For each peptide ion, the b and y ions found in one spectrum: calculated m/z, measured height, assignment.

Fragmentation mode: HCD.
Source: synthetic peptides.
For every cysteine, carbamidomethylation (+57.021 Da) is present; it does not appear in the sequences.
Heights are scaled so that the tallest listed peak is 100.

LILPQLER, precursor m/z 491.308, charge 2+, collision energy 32
175.119   6 = y1
227.175   54 = b2
304.162   1 = y2
321.682   43 = y5++
340.259   2 = b3
378.224   9 = y6++
417.246   4 = y3
545.304   7 = y4
642.357   100 = y5
755.441   49 = y6
868.525   4 = y7

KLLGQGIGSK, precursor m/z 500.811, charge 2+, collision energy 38
147.113   32 = y1
234.145   29 = y2
242.186   18 = b2
291.166   100 = y3
355.270   12 = b3
404.250   32 = y4
412.292   3 = b4
461.272   74 = y5
589.330   12 = y6
597.372   9 = b6
646.352   85 = y7
759.436   97 = y8
854.509   6 = b9
872.520   38 = y9

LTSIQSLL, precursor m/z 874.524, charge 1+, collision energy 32
132.102   15 = y1
215.139   81 = b2
245.186   41 = y2
302.171   100 = b3
415.255   56 = b4
460.277   44 = y4
543.314   52 = b5
630.346   48 = b6